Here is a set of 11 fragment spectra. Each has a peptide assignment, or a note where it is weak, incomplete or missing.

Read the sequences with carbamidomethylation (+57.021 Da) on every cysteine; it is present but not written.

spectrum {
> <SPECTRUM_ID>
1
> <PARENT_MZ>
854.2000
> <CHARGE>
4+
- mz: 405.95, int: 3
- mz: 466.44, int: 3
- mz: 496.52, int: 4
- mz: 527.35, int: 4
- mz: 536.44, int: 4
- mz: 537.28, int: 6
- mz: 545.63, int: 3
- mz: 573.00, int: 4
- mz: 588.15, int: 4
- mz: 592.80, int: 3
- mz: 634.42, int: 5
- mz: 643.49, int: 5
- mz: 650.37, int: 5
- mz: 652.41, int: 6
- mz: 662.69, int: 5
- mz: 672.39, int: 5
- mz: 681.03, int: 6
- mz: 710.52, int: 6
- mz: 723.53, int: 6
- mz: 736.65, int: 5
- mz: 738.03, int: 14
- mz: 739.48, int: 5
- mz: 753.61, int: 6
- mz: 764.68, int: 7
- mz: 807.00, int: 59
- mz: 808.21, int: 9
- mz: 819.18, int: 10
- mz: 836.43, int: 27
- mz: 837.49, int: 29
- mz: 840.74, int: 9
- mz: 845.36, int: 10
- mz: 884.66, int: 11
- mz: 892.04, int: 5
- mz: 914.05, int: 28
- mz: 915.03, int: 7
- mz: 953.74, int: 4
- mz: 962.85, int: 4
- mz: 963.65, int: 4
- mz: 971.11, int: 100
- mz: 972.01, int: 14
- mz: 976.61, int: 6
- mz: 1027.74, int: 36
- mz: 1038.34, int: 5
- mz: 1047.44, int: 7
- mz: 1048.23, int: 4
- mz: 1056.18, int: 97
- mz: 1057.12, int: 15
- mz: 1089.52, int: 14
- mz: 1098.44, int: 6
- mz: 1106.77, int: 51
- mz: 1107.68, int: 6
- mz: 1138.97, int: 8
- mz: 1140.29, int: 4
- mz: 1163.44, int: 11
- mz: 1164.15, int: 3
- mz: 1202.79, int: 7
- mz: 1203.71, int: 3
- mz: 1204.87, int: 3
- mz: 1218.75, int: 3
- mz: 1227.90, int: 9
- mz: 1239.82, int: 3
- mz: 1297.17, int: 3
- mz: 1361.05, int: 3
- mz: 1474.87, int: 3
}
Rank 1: IK(+8.01)TAGPSTPVEITGINDVPQAGDR(+10.01)FVVFSDEK(+8.01), 0.90
Fragment ions: 971.11 is y17^2+, 1056.18 is y19^2+, 807.00 is y14^2+, 1106.77 is y20^2+, 1027.74 is y18^2+, 914.05 is y16^2+, 1089.52 is b11, 1163.44 is y21^2+, 819.18 is y22^3+, 1227.90 is y22^2+, 764.68 is b8, 1202.79 is b12, 652.41 is b13^2+, 681.03 is b14^2+, 573.00 is y9^2+, 1203.71 is b12 isotope

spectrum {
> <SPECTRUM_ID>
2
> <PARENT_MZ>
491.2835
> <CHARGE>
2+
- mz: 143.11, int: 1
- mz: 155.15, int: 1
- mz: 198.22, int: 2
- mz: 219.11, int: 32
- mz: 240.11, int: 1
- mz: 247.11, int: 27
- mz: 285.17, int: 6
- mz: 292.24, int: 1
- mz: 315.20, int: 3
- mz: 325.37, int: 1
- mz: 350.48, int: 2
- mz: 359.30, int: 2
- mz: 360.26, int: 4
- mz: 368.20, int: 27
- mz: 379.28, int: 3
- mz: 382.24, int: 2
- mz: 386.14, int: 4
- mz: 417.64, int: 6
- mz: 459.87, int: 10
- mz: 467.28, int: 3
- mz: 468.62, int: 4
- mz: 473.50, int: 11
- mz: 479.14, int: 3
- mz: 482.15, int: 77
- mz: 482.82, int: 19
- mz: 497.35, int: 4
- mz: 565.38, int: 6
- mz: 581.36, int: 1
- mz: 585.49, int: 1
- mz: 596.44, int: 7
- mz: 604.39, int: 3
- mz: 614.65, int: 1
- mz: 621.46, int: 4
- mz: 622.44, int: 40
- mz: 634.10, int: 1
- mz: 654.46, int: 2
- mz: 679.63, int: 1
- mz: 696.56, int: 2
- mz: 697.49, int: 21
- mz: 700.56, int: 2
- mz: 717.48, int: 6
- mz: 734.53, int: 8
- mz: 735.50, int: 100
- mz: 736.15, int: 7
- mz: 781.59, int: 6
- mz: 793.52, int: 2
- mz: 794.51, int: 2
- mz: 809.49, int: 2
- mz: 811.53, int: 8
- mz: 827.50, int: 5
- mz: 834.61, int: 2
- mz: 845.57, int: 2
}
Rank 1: FVLGSVSHK(+8.01), 0.99
Fragment ions: 735.50 is y7, 482.15 is precursor-18^2+, 622.44 is y6, 219.11 is a2, 368.20 is y7^2+, 247.11 is b2, 717.48 is y7-18, 565.38 is y5, 827.50 is b8, 360.26 is b3, 604.39 is y6-18, 379.28 is y3, 292.24 is y2, 155.15 is y1

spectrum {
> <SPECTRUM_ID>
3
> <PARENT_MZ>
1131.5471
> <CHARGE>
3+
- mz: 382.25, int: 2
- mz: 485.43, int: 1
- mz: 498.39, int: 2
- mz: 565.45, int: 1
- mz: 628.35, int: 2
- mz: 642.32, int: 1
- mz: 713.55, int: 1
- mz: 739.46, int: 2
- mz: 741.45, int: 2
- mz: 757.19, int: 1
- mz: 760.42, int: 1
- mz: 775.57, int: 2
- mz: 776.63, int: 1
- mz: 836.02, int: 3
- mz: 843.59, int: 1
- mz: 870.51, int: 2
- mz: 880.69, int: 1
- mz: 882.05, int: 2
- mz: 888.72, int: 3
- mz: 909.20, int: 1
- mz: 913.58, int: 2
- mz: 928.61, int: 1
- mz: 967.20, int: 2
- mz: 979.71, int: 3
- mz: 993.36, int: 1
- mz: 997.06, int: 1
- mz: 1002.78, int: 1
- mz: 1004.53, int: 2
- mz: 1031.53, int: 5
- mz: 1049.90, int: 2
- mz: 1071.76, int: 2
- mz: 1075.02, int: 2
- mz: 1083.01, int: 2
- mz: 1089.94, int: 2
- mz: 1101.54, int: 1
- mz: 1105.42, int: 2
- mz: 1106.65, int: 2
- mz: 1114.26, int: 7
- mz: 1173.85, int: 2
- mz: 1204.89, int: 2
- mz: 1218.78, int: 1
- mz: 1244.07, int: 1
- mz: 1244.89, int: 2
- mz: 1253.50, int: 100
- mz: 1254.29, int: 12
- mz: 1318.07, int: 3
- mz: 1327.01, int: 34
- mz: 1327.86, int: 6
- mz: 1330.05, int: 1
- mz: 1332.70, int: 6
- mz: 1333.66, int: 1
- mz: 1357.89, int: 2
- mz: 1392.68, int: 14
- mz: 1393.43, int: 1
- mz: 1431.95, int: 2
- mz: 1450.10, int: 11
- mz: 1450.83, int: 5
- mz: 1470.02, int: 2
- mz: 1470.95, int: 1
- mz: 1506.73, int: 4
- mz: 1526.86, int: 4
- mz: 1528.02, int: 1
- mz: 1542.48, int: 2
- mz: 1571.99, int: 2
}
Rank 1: FYALDMFPYPSGAGLHVGHPEGYTATDIISR(+10.01), 0.99
Fragment ions: 1253.50 is y24^2+, 1327.01 is y25^2+, 1450.10 is y27^2+, 1114.26 is y22-18^2+, 1506.73 is y28^2+, 1526.86 is y14, 836.02 is y24^3+, 1204.89 is y23^2+, 1106.65 is y10, 741.45 is b6, 1528.02 is y14 isotope

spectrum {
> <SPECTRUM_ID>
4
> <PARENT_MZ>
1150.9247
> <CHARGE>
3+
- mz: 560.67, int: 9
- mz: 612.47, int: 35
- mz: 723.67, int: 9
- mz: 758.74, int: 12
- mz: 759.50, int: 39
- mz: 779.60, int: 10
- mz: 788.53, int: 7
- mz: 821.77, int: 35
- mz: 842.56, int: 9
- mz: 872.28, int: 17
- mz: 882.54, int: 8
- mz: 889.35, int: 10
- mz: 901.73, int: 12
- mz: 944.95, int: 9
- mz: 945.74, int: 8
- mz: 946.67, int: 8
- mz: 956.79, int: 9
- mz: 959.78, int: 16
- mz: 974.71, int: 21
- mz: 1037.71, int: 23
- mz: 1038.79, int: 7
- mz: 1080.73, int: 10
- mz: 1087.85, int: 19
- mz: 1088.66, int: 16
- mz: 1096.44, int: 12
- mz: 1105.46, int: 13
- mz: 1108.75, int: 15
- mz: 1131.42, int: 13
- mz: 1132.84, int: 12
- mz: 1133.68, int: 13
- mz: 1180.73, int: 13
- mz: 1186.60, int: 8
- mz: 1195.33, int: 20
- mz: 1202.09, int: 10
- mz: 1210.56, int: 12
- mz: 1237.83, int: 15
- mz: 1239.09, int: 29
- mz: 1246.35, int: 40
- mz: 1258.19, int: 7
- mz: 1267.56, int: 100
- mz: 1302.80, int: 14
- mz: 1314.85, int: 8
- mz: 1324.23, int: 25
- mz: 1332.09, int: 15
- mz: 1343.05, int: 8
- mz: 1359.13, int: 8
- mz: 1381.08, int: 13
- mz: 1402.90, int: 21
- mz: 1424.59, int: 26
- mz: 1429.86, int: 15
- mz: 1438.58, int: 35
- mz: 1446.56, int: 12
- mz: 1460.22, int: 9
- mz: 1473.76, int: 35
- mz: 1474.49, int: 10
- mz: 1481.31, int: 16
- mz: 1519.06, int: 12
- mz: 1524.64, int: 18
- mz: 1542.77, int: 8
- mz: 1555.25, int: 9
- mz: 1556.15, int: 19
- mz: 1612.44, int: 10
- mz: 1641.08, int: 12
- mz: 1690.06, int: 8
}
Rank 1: VAGNYAASLLAQTNAN(+0.98)KLGYDQVLWLDGVEQK, 0.45; alternatively VAGNYAASLLAQTN(+0.98)ANKLGYDQVLWLDGVEQK, 0.35; alternatively VAGNYAASLLAQ(+0.98)TNANKLGYDQVLWLDGVEQK, 0.10
Same sequence; the site is what is uncertain.
Fragment ions (top candidate): 1246.35 is y22^2+, 1438.58 is y26^2+, 1473.76 is y27^2+, 974.71 is y8, 1402.90 is y25^2+, 1087.85 is y9, 1524.64 is b29^2+, 1088.66 is y9 isotope, 1429.86 is y12, 1302.80 is y23^2+, 1096.44 is y19^2+, 1641.08 is y30^2+, 1446.56 is b27^2+, 901.73 is b18^2+, 1612.44 is y29^2+, 560.67 is y5, 1314.85 is y11, 1186.60 is y10, 788.53 is y7

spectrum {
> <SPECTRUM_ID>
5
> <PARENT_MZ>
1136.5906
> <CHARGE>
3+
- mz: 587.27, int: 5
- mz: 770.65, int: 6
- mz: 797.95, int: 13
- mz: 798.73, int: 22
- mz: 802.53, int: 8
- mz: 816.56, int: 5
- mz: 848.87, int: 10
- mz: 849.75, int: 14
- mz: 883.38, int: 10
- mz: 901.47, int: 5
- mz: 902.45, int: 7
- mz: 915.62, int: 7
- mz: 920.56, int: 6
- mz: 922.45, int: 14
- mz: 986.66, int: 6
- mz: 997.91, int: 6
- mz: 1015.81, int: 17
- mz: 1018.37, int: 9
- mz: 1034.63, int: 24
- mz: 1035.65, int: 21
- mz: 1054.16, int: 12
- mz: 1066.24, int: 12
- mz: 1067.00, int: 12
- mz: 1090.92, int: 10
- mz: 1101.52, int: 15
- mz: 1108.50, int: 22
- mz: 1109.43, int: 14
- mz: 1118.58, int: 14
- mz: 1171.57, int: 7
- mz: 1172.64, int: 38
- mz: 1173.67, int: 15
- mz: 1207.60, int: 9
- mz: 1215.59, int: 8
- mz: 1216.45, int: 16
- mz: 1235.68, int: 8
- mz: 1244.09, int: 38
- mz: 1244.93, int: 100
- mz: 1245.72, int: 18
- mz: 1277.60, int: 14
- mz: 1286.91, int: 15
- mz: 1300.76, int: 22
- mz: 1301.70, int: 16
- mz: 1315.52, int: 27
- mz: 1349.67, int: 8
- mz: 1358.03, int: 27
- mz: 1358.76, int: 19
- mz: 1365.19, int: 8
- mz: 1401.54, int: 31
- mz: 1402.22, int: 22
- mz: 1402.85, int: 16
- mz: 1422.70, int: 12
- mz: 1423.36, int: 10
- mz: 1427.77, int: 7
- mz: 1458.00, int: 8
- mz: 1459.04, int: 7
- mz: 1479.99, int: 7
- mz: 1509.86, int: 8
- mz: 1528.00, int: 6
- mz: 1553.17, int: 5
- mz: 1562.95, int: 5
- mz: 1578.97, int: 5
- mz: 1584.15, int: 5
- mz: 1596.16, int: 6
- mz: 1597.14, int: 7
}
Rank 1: GFVFLDVGANADAK(+8.01)PEHLLQYAQLGDIYAQK(+8.01), 0.90
Fragment ions: 1315.52 is y24^2+, 1101.52 is y19^2+, 1277.60 is y11 or b13, 1422.70 is y26^2+, 1066.24 is y18^2+ or b20^2+, 1365.19 is y25^2+, 802.53 is y7, 915.62 is y8, 997.91 is y17^2+, 1528.00 is b28^2+, 986.66 is y27^3+, 816.56 is y14^2+, 1553.17 is y28^2+

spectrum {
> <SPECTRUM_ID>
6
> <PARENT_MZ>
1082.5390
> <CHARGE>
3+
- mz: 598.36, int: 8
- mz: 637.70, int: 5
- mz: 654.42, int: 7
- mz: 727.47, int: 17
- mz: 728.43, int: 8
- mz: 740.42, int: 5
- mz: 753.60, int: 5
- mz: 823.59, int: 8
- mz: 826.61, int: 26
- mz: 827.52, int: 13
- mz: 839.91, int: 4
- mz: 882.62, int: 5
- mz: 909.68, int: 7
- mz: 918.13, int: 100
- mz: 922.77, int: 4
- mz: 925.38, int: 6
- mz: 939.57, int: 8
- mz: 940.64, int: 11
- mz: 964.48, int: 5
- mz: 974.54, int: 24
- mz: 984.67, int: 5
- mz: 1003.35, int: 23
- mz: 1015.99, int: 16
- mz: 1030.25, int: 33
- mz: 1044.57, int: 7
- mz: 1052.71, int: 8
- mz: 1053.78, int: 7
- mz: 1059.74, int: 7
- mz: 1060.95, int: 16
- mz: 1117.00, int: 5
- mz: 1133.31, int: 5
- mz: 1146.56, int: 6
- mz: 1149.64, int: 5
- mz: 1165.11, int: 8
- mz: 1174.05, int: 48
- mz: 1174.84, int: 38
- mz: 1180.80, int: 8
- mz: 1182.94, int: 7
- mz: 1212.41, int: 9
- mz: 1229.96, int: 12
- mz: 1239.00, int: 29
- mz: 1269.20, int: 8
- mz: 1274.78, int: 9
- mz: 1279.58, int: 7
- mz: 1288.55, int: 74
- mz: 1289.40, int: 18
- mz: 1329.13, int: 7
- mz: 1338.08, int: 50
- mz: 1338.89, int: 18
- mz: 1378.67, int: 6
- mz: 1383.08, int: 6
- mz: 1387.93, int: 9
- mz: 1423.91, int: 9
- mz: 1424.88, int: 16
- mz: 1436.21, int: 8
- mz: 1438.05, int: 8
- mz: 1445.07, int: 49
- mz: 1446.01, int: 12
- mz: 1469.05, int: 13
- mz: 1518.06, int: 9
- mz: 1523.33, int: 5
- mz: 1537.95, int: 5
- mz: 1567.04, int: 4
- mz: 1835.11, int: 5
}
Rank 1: NSGVDVVVEGIGDHGLEYMTGGHVINLGDVGK(+8.01), 0.90
Fragment ions: 1288.55 is y25^2+, 1338.08 is y26^2+, 1445.07 is y28^2+, 1174.05 is y23^2+, 1239.00 is y24^2+, 1003.35 is y19^2+, 1060.95 is y20^2+, 1212.41 is b24^2+, 1518.06 is b30^2+, 1274.78 is y13, 823.59 is y8, 1165.11 is y23-18^2+, 1436.21 is y28-17^2+ or y28-18^2+, 939.57 is b10-17, 1059.74 is y10, 654.42 is b7-17, 1378.67 is b14

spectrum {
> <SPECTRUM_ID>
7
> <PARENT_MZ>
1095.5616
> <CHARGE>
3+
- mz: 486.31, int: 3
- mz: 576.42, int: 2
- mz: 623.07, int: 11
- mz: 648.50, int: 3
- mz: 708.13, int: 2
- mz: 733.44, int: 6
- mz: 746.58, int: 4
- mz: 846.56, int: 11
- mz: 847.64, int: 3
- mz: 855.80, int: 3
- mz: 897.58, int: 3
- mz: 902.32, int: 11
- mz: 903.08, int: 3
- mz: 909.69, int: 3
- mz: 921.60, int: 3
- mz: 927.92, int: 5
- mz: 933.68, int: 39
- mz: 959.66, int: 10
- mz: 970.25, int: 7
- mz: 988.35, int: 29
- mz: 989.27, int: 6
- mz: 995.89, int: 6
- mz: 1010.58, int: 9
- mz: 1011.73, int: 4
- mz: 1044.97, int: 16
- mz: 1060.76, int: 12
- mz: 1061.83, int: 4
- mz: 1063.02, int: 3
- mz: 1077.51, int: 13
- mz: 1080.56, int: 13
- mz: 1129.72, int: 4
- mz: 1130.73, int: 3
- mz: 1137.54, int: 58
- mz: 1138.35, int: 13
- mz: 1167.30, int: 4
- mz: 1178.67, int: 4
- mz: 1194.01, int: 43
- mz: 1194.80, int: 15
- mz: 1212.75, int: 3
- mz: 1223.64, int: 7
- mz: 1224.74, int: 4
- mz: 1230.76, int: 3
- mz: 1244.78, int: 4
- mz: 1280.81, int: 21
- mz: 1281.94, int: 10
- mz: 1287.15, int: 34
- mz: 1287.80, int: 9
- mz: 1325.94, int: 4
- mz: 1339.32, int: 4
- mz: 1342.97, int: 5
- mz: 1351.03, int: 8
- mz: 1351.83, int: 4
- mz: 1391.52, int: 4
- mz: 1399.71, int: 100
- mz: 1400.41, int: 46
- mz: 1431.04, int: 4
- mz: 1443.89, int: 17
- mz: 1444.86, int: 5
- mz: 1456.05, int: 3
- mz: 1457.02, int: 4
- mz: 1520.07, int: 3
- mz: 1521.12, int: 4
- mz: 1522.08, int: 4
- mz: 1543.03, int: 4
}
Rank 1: LEDQPQWINALGDFIQ(+0.98)AVPERVDALVMSK isolated at M+1, 0.65; alternatively LEDQPQWIN(+0.98)ALGDFIQAVPERVDALVMSK isolated at M+1, 0.25
Fragment ions (top candidate): 1399.71 is y25^2+, 1137.54 is y21^2+, 1194.01 is y22^2+, 933.68 is y25^3+, 1287.15 is y23^2+, 988.35 is y18^2+, 1280.81 is a11, 1044.97 is y19^2+, 1080.56 is y20^2+, 623.07 is y11^2+, 902.32 is y16^2+, 1010.58 is b8, 1011.73 is b8 isotope, 1244.78 is y11, 648.50 is y6, 486.31 is b4, 897.58 is b7

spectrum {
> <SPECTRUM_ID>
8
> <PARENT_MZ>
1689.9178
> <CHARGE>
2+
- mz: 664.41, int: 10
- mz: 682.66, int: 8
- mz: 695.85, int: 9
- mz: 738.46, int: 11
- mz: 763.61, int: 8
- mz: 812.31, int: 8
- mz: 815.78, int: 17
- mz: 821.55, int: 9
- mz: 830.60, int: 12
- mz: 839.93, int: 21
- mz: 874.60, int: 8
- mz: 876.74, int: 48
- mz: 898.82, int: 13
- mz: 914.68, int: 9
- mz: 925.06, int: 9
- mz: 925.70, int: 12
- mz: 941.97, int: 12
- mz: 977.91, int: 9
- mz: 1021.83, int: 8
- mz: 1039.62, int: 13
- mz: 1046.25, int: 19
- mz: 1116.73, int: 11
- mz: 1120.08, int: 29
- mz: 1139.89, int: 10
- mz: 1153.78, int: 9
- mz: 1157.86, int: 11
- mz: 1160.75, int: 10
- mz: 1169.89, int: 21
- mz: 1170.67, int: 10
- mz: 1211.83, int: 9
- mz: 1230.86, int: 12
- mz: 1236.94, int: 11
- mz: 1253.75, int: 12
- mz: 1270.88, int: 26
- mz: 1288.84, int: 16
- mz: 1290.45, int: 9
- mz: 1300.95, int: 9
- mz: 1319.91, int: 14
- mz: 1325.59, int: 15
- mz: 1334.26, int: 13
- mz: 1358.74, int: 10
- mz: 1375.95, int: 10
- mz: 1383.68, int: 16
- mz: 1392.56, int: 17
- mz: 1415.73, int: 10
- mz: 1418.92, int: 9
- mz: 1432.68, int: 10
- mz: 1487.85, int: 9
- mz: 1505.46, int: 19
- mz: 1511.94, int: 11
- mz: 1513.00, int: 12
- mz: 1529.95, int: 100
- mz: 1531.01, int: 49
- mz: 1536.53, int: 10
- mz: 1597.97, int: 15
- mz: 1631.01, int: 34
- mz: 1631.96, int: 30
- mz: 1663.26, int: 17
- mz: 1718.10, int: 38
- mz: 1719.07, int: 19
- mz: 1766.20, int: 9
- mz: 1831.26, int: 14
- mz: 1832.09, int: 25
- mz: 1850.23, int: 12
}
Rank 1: GLLSIIDNTFLTPYLSTPLAEGADIVLHSATK(+8.01), 0.90
Fragment ions: 1529.95 is y15, 1531.01 is y15 isotope, 876.74 is y8, 1718.10 is y17, 1631.01 is y16, 1631.96 is y16 isotope, 1270.88 is b12-18, 1832.09 is b17-18, 1169.89 is b11-18, 1719.07 is y17 isotope, 1046.25 is y20^2+, 1288.84 is b12, 1831.26 is y18, 1319.91 is y13, 1230.86 is y12-18, 1850.23 is b17, 1513.00 is y15-17, 664.41 is y6, 763.61 is y7

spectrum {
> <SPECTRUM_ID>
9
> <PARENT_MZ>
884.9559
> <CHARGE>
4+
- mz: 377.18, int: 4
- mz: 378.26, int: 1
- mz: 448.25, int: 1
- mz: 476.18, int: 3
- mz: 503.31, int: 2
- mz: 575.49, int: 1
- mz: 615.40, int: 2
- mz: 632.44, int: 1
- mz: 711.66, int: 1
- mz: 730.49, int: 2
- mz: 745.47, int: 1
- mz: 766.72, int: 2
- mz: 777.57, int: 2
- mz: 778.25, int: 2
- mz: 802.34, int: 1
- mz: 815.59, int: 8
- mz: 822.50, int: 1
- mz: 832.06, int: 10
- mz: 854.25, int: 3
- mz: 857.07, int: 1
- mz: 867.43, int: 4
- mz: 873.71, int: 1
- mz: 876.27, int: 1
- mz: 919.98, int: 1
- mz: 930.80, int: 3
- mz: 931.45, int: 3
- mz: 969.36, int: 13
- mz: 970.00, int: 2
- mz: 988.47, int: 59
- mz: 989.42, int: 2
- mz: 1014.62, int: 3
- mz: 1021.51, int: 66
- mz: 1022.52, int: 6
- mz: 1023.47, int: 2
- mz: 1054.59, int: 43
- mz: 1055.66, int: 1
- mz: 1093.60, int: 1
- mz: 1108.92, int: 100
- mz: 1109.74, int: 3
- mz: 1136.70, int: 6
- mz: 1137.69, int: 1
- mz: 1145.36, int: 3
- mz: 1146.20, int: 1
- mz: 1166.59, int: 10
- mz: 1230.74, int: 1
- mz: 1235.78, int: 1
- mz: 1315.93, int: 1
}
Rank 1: NVYVVGDCADLPHAPSAQLAEVQGDQIADVLK(+8.01)K(+8.01), 0.90
Fragment ions: 1108.92 is y31^3+, 1021.51 is y29^3+, 988.47 is y28^3+, 1054.59 is y30^3+, 969.36 is y27^3+, 1166.59 is y22^2+, 815.59 is y23^3+, 377.18 is b3, 476.18 is b4, 378.26 is b3 isotope

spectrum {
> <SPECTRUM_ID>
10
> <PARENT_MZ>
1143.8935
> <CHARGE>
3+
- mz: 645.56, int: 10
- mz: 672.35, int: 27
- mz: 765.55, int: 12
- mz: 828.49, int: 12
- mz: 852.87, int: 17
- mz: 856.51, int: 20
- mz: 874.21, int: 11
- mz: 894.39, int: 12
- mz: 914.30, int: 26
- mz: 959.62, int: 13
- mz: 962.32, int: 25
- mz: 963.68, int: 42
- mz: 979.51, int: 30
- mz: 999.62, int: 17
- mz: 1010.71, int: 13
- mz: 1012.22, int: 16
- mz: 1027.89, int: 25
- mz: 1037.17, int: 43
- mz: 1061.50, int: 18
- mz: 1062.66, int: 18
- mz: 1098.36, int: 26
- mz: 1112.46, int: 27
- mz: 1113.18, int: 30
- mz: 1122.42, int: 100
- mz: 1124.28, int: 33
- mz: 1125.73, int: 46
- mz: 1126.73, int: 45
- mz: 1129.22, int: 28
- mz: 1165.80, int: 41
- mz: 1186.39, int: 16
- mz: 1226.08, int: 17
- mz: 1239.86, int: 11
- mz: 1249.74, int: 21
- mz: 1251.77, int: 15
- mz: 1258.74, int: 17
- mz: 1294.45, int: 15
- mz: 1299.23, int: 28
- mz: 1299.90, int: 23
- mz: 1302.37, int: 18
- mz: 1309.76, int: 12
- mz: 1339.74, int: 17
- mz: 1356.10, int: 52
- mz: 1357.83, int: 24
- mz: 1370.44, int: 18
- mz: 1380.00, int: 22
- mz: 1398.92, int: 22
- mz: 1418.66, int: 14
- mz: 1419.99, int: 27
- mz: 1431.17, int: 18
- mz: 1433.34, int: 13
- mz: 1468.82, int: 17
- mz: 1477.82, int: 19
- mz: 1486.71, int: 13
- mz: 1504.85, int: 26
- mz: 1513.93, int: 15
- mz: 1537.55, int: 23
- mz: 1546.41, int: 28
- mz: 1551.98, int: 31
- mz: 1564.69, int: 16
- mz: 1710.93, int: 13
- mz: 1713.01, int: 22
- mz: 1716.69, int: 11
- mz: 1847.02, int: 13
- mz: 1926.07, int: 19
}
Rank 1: EK(+8.01)SPLEGYSVCVFPDSLDEGANIEIGYLPGR(+10.01), 0.90
Fragment ions: 1037.17 is y19^2+, 963.68 is y18^2+, 1546.41 is b28^2+, 672.35 is y6, 1504.85 is b13, 1357.83 is b12, 1380.00 is b25^2+, 1398.92 is y13, 1249.74 is b23-18^2+, 1926.07 is y18, 1258.74 is b11 or b23^2+, 999.62 is b9, 1339.74 is b12-18, 1513.93 is y14, 1251.77 is y12-18, 1486.71 is b13-18, 1716.69 is b15

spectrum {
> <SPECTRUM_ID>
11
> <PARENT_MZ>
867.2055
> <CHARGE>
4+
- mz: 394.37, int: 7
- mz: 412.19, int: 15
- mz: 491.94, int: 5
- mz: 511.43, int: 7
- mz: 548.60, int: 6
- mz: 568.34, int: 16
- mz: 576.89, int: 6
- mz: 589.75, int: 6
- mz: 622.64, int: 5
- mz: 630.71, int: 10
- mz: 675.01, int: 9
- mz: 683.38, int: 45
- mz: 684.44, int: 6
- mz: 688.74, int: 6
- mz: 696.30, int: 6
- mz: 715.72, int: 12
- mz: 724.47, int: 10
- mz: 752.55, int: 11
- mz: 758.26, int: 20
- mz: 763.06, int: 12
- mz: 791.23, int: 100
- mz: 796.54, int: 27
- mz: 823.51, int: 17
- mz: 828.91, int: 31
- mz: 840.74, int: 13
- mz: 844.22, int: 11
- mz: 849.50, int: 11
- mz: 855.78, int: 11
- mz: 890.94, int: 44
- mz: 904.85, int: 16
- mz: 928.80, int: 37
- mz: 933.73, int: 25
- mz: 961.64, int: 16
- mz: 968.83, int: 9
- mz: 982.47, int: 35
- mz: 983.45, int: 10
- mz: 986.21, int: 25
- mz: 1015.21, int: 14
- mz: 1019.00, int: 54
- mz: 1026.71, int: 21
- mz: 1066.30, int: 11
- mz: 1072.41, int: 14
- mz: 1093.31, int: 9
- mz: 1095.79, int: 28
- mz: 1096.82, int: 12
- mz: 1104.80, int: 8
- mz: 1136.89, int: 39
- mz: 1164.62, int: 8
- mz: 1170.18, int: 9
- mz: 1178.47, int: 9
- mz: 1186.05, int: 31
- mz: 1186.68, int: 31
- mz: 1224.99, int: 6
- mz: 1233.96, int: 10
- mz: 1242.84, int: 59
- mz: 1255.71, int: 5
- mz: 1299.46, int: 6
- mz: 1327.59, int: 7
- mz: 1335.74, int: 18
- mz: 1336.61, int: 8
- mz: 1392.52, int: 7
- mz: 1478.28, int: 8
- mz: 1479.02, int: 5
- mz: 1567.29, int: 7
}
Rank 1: VAGNYAASLLAQTNANK(+8.01)LGYDQVLWLDGVEQK(+8.01), 0.90
Fragment ions: 1242.84 is b24^2+, 683.38 is y6, 1136.89 is b22^2+, 982.47 is y8, 1186.05 is b23^2+, 1095.79 is y9, 796.54 is y7, 933.73 is b19^2+, 1335.74 is b25^2+, 904.85 is b18^2+, 568.34 is y5, 412.19 is y3, 1072.41 is b21^2+, 1015.21 is b20^2+, 1096.82 is y9 isotope, 1233.96 is b24-18^2+, 983.45 is y8 isotope, 1478.28 is b28^2+, 394.37 is y3-18, 511.43 is y4, 1392.52 is b26^2+, 684.44 is y6 isotope, 548.60 is y9^2+, 491.94 is y8^2+

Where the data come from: The sample material stems from Staphylococcus aureus subsp. aureus str. Newman. The digesting enzyme was trypsin. The fragment scans are low resolution (about ±0.5 m/z).